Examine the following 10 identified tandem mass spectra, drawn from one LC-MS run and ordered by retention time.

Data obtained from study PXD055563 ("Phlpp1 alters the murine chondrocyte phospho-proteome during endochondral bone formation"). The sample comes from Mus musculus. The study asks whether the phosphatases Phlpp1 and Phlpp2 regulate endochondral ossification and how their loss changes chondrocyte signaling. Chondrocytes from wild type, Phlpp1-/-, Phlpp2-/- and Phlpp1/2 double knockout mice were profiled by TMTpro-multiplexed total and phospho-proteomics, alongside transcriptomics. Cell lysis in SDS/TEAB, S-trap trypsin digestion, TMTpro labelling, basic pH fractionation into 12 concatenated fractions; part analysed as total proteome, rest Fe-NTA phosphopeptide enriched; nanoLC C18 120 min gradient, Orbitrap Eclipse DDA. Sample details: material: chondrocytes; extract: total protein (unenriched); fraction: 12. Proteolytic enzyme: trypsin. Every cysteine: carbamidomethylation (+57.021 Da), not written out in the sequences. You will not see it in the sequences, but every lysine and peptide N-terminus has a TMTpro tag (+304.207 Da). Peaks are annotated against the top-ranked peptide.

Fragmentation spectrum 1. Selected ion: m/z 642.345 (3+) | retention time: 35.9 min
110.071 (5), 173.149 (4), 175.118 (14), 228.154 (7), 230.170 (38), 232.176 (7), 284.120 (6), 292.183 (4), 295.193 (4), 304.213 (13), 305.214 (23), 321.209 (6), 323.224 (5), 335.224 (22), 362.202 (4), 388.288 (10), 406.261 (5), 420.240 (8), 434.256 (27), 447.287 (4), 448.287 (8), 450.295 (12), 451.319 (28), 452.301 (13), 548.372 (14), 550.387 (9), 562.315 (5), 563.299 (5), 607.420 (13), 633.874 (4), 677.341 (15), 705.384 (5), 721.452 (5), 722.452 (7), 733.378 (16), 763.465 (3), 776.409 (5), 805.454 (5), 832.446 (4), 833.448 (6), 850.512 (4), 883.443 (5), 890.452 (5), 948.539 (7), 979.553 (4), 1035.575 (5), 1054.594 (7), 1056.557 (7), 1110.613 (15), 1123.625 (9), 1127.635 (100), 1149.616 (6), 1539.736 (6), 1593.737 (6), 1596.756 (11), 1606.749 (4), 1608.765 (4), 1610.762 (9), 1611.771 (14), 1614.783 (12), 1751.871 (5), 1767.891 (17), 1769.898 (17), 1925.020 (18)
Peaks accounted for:
- y1 +R, 175.118
- y2 +K, 607.420
- y2++, 304.213
- y3 +D, 722.452
- y5 +PE, 948.539
- y6 +S, 1035.575
- y7 +N, 1149.616
- b1 +E, 434.256
- b2 +E, 563.299
- b3 +N, 677.341
- b4 +V, 776.409
- b5 +N, 890.452
- a1, 406.261
- precursor, 1925.020
- cleaved tag, 305.214
Proposed peptide: EENVNSPEDKR - 99%
Molecular formula: C68[13C]14H135N19[15N]4O29
Theoretical neutral mass: 1924.0147 Da
Explained intensity: 24%

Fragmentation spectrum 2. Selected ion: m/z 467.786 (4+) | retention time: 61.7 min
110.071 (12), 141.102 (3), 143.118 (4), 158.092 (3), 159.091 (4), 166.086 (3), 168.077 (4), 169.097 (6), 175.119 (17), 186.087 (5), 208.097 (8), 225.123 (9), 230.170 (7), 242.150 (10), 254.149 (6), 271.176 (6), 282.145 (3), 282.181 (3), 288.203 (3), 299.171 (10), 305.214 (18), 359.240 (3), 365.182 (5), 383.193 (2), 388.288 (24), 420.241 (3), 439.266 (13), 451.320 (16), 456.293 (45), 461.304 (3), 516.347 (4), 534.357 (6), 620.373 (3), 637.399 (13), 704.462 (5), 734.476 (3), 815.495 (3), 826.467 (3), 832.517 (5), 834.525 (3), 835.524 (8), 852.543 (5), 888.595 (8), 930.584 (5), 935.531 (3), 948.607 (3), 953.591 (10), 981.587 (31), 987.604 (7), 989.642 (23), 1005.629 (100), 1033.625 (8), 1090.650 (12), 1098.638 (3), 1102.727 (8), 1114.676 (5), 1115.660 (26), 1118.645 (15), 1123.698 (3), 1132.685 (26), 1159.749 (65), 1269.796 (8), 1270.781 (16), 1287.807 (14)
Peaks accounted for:
- y1 +K, 451.320
- y2 +W, 637.399
- b1 +D, 420.241
- b2 +K, 852.543
- b3 +E, 981.587
- b4 +H, 1118.645
- y2-NH3, 620.373
- b2-NH3, 835.524
- a3, 953.591
- a4, 1090.650
- H immonium, 110.071
- W immonium, 159.091
- cleaved tag, 305.214
Proposed peptide: DKEHLWK - 99%
Molecular formula: C68[13C]21H141N15[15N]6O21
Theoretical neutral mass: 1867.1138 Da
Explained intensity: 21%

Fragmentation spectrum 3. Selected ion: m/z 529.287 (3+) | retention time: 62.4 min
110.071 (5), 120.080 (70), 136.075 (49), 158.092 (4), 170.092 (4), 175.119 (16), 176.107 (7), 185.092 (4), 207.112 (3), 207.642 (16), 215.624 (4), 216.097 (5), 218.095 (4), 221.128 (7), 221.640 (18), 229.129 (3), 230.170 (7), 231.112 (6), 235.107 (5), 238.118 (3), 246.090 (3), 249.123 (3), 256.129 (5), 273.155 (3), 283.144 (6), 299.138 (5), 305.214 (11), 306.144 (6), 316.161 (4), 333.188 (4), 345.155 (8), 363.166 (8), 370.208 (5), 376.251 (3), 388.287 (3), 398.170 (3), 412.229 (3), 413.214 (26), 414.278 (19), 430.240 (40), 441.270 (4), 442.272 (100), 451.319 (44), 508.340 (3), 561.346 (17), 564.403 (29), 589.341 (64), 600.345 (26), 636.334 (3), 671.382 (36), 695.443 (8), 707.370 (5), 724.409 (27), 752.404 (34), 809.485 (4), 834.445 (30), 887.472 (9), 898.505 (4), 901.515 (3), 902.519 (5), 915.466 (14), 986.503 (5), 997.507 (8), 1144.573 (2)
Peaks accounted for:
- y1 +R, 175.119
- y3 +SA, 333.188
- y4 +P, 430.240
- y4++, 215.624
- y6 +AV, 600.345
- y7 +A, 671.382
- y8 +Y, 834.445
- y9 +Y, 997.507
- y10 +F, 1144.573
- b1 +H, 442.272
- b1++, 221.640
- b2 +F, 589.341
- b3 +Y, 752.404
- b4 +Y, 915.466
- b5 +A, 986.503
- y1-NH3, 158.092
- y2-NH3, 229.129
- y3-NH3, 316.161
- y4-H2O, 412.229
- y4-NH3, 413.214
- y4-NH3++, 207.112
- a1, 414.278
- a2, 561.346
- a3, 724.409
- a4, 887.472
- internal-PS, 185.092
- internal-YA, 235.107
- internal-PSA-H2O, 238.118
- internal-PSA, 256.129
- internal-YAA, 306.144
- internal-YYA, 398.170
- H immonium, 110.071
- F immonium, 120.080
- Y immonium, 136.075
- cleaved tag, 305.214
Proposed peptide: HFYYAAVPSAR - 99%
Molecular formula: C69[13C]7H109N17[15N]2O18
Theoretical neutral mass: 1584.8374 Da
Explained intensity: 76%

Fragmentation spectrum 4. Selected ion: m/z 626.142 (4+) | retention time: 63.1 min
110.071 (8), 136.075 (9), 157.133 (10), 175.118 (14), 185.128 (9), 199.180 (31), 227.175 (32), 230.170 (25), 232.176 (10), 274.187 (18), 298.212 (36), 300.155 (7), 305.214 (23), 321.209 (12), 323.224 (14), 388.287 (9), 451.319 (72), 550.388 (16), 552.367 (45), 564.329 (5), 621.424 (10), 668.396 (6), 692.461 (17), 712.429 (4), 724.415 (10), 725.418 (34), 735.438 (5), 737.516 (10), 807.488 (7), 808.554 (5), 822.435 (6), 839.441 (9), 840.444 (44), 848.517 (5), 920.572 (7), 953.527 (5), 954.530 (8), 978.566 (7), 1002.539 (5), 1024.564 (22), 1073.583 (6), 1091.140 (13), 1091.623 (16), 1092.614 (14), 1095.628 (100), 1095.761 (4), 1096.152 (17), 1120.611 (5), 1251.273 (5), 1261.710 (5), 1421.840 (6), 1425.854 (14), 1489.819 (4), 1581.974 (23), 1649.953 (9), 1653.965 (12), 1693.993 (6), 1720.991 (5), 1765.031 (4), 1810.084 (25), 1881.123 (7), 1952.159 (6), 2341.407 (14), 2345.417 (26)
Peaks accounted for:
- y1 +K, 451.319
- y2 +V, 550.388
- y3 +A, 621.424
- y4 +A, 692.461
- y5 +D, 807.488
- y6 +I, 920.572
- y10, 1693.993
- y11 +A, 1765.031
- b1 +K, 737.516
- b2 +A, 808.554
- b6, 1581.974
- b8 +ID, 1810.084
- b9 +A, 1881.123
- b10 +A, 1952.159
- precursor++, 1251.273
- internal-IDA, 300.155
- internal-PKEDID, 1002.539
- cleaved tag, 305.214
Proposed peptide: KAPKEDIDAAVK - 99%
Molecular formula: C88[13C]28H197N19[15N]8O31
Theoretical neutral mass: 2500.5371 Da
Explained intensity: 26%

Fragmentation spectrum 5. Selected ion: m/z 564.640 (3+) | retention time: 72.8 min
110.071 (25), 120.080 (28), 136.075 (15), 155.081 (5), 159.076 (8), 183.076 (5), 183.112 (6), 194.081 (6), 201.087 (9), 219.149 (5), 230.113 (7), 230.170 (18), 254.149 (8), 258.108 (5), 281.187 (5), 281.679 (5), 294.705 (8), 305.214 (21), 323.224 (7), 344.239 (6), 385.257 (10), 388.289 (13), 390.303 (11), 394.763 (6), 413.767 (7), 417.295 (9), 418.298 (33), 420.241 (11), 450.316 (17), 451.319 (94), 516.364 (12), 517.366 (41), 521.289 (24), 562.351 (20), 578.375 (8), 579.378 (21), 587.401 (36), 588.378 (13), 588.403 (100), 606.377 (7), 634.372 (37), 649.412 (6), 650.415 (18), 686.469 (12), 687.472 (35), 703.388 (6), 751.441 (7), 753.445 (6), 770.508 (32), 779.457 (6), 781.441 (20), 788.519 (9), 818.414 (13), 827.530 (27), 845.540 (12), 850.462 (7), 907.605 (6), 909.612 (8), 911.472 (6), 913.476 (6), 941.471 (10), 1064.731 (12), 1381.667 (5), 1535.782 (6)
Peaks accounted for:
- y1 +K, 451.319
- y2 +H, 588.378
- y3 +Y, 751.441
- y4 +C, 911.472
- b1 +D, 420.241
- b2 +T, 521.289
- b3 +L, 634.372
- b4 +F, 781.441
- b5 +C, 941.471
- a3, 606.377
- a4, 753.445
- a5, 913.476
- H immonium, 110.071
- F immonium, 120.080
- Y immonium, 136.075
- cleaved tag, 305.214
Proposed peptide: DTLFCYHK - 99%
Molecular formula: C65[13C]14H120N14[15N]4O20S
Theoretical neutral mass: 1690.8998 Da
Explained intensity: 33%

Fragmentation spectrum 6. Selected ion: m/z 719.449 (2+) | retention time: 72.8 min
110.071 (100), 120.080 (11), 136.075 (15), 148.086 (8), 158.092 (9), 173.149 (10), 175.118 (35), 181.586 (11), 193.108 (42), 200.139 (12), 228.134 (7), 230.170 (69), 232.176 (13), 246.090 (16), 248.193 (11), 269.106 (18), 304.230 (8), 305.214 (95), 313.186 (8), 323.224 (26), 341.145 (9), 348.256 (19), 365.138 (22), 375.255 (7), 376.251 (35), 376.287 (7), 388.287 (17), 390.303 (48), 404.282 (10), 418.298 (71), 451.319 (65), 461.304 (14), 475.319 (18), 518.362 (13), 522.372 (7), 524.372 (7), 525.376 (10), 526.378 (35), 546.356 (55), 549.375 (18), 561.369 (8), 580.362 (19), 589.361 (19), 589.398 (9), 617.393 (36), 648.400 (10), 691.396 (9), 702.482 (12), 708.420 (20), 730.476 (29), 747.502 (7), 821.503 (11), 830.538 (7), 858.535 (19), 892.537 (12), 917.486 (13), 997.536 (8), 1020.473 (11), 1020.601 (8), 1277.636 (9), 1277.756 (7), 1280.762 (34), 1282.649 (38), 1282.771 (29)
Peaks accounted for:
- y1 +K, 451.319
- y2 +E, 580.362
- y3 +Q, 708.420
- y4 +L, 821.503
- y5 +A, 892.537
- y6 +Q, 1020.601
- b1 +L, 418.298
- b2 +Q, 546.356
- b3 +A, 617.393
- b4 +L, 730.476
- b5 +Q, 858.535
- y3-NH3, 691.396
- a1, 390.303
- a2, 518.362
- a3, 589.398
- a4, 702.482
- a5, 830.538
- internal-QAL, 313.186
- cleaved tag, 305.214
Proposed peptide: LQALQEK - 99%
Molecular formula: C52[13C]14H114N12[15N]4O18
Theoretical neutral mass: 1436.8848 Da
Explained intensity: 39%

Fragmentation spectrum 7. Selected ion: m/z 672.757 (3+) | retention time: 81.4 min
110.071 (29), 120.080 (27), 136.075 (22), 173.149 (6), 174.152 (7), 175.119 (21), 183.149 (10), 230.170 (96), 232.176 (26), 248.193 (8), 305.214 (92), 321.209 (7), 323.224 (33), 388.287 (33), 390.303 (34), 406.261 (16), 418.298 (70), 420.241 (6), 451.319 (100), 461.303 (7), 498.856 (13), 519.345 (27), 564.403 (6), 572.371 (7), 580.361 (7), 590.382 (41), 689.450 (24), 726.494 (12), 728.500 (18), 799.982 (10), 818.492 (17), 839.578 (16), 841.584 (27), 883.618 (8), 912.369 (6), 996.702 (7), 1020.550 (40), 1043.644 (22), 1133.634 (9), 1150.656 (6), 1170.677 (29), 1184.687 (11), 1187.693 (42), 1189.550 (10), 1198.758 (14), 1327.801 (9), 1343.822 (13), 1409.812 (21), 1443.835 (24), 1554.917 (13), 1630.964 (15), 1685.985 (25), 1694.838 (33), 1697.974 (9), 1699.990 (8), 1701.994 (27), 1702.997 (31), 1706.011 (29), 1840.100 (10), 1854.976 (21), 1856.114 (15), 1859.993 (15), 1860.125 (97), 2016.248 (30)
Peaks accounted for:
- y1 +K, 451.319
- y2 +K, 883.618
- y3 +L, 996.702
- y3++, 498.856
- y5 +SD, 1198.758
- y6 +E, 1327.801
- y9++ +TAV, 799.982
- b1 +L, 418.298
- b2 +T, 519.345
- b3 +A, 590.382
- b4 +V, 689.450
- b5 +E, 818.492
- b7 +SD, 1020.550
- b8 +L, 1133.634
- b3-H2O, 572.371
- a1, 390.303
- precursor, 2016.248
- cleaved tag, 305.214
Proposed peptide: LTAVESDLKK - 99%
Molecular formula: C72[13C]21H161N15[15N]6O26
Theoretical neutral mass: 2015.2448 Da
Explained intensity: 36%

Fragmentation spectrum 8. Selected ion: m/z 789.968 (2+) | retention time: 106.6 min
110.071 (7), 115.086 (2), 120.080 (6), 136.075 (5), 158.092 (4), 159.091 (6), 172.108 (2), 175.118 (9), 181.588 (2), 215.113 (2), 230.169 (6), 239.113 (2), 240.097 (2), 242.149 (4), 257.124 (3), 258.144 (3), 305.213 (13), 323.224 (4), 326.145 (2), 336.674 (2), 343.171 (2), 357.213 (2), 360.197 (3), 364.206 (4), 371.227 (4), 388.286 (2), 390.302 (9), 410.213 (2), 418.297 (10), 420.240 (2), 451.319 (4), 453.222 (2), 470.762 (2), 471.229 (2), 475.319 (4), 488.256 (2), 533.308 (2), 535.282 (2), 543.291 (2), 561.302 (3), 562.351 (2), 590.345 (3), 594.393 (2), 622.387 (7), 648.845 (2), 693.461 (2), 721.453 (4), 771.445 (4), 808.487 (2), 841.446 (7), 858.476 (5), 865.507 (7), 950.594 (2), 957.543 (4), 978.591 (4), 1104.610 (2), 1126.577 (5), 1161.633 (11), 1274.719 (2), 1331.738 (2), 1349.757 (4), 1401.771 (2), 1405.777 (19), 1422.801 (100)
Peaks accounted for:
- y1 +R, 175.118
- y3 +QG, 360.197
- y4 +Q, 488.256
- y7 +GLI, 771.445
- y8 +S, 858.476
- y9 +V, 957.543
- y10 +F, 1104.610
- y11 +G, 1161.633
- b1 +L, 418.297
- b2 +G, 475.319
- b3 +F, 622.387
- b4 +V, 721.453
- b5 +S, 808.487
- b6 +G, 865.507
- b7 +L, 978.591
- y1-NH3, 158.092
- y2-NH3, 215.113
- y3-NH3, 343.171
- y4-NH3, 471.229
- y8-NH3, 841.446
- y9-NH3++, 470.762
- a1, 390.302
- a3, 594.393
- a4, 693.461
- a7, 950.594
- internal-SGL, 258.144
- internal-VSGL, 357.213
- internal-SGLI, 371.227
- F immonium, 120.080
- cleaved tag, 305.213
Proposed peptide: LGFVSGLIQQGR - 99%
Molecular formula: C65[13C]7H120N18[15N]2O19
Theoretical neutral mass: 1577.9214 Da
Explained intensity: 40%

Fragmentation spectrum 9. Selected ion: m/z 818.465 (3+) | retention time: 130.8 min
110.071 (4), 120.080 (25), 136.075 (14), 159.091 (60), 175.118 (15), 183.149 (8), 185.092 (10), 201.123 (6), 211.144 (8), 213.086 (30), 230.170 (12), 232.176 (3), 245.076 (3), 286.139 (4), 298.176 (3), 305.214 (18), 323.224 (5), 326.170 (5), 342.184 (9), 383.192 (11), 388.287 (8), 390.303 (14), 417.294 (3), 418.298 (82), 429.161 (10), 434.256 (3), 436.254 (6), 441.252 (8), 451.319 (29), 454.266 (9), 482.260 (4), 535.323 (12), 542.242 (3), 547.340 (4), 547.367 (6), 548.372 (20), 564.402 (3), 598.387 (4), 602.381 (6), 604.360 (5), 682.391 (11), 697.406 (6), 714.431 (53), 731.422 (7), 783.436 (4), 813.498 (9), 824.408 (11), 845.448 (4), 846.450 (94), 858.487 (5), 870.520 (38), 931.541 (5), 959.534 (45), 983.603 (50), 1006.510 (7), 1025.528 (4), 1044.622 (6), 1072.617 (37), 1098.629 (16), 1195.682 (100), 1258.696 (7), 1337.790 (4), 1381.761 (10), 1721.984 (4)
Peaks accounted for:
- y1 +R, 175.118
- y6, 714.431
- y7 +V, 813.498
- y8 +G, 870.520
- y9 +I, 983.603
- y10 +D, 1098.629
- y11 +P, 1195.682
- y12 +W, 1381.761
- b1 +L, 418.298
- b3 +PS, 602.381
- b4 +E, 731.422
- b5 +D, 846.450
- b6 +L, 959.534
- b7 +L, 1072.617
- b8 +W, 1258.696
- y6-NH3, 697.406
- a1, 390.303
- a6, 931.541
- a7, 1044.622
- internal-PI-CO, 183.149
- internal-PS, 185.092
- internal-PI, 211.144
- internal-PD, 213.086
- internal-ED, 245.076
- internal-DIG, 286.139
- internal-PDI, 326.170
- internal-PIM, 342.184
- internal-PDIG, 383.192
- internal-PSED, 429.161
- internal-VPIM, 441.252
- internal-PDIGV, 482.260
- internal-PSEDL, 542.242
- W immonium, 159.091
- cleaved tag, 305.214
Proposed peptide: LPSEDLLWPDIGVPIMVVR - 99%
Molecular formula: C108[13C]7H186N24[15N]2O30S
Theoretical neutral mass: 2452.3724 Da
Explained intensity: 77%

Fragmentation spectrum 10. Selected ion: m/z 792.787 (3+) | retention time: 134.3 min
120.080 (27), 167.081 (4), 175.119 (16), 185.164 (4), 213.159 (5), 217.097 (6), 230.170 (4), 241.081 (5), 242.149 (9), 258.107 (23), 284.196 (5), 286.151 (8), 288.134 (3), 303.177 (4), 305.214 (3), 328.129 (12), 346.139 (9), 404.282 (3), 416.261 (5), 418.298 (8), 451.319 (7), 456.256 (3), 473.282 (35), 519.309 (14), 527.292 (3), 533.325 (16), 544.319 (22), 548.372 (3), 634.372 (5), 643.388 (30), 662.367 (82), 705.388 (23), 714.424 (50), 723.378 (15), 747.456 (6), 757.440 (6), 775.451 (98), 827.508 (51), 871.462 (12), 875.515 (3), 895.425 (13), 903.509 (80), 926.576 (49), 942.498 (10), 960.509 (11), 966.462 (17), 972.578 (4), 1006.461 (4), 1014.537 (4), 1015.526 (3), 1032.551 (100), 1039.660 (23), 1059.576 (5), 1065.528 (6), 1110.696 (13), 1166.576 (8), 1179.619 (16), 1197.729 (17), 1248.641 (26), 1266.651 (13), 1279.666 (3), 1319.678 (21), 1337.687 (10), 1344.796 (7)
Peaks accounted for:
- y1 +R, 175.119
- y2 +Q, 303.177
- y3 +L, 416.261
- y4 +G, 473.282
- y5 +A, 544.319
- y6 +V, 643.388
- y7 +A, 714.424
- y8 +L, 827.508
- y9 +V, 926.576
- y10 +I, 1039.660
- y11 +A, 1110.696
- y12 +S, 1197.729
- y13 +F, 1344.796
- b1 +L, 418.298
- b2 +D, 533.325
- b3 +E, 662.367
- b4 +L, 775.451
- b5 +Q, 903.509
- b6 +E, 1032.551
- b7 +F, 1179.619
- b8 +S, 1266.651
- b9 +A, 1337.687
- y2-NH3, 286.151
- y4-NH3, 456.256
- y5-NH3, 527.292
- b4-H2O, 757.440
- b6-H2O, 1014.537
- b6-NH3, 1015.526
- b8-H2O, 1248.641
- b9-H2O, 1319.678
- a3, 634.372
- a4, 747.456
- a5, 875.515
- internal-IV-CO, 185.164
- internal-IV, 213.159
- internal-LQ, 242.149
- internal-QE, 258.107
- internal-AIV, 284.196
- F immonium, 120.080
- cleaved tag, 305.214
Proposed peptide: LDELQEFSAIVLAVAGLQR - 99%
Molecular formula: C101[13C]7H179N25[15N]2O32
Theoretical neutral mass: 2375.3385 Da
Explained intensity: 82%